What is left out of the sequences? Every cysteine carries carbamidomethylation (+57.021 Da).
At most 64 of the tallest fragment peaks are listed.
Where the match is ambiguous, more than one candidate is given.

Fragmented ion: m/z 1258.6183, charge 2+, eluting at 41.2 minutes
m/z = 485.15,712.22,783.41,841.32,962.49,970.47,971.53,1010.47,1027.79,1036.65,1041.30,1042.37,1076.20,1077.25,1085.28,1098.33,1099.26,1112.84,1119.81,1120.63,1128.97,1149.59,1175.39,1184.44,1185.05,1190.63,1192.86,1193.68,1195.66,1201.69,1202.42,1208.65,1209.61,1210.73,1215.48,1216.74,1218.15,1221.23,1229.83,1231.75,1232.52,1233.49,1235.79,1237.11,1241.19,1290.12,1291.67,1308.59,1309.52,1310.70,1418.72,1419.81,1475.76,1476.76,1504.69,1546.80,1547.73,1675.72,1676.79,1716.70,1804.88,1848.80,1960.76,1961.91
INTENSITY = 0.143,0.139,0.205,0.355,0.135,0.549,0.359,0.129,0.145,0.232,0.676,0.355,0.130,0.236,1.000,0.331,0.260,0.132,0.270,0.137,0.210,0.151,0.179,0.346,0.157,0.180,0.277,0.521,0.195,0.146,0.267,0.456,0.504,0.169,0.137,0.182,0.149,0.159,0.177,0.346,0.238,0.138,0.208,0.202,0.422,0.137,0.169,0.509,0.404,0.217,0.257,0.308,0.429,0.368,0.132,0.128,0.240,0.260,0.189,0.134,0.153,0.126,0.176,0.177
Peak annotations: y4 485.15 | y7 783.41 | y9 1010.47 | y11 1208.65 | y13 1418.72 | y14 1475.76 | y15 1546.80 | y16 1675.72 | y17 1804.88 | b6 712.22 | b7 841.32 | b8 970.47 | b9 1041.30 | b10 1098.33 | b12 1308.59 | b18 1960.76 | y11-18 1190.63 | y18-18^2 962.49 | b16-17 1716.70 | b8 13C 971.53 | b9 13C 1042.37 | b10 13C 1099.26 | b12 13C 1309.52 | y14 13C 1476.76 | y16 13C 1676.79 | b18 13C 1961.91
Peptide: SQTEEHEEAGPLPTKVNLAHSEI - 0.99
Modified residues: none; Calculated mass: 2515.2191 Da; Matched intensity: 45%; Bonds covered: 10 of 22; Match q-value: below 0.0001

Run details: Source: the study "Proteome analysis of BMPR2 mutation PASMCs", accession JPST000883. Source organism: Mus musculus. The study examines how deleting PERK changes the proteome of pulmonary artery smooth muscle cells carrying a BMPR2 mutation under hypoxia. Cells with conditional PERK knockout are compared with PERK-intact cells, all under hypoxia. Sample details: material: pulmonary artery smooth muscle cells; genotype: BMPR2 mutant, PERK conditional knockout; treatment: hypoxia. Digestion protease: trypsin. Data acquired on Orbitrap Fusion ETD. Fragment tolerance: 0.5 m/z.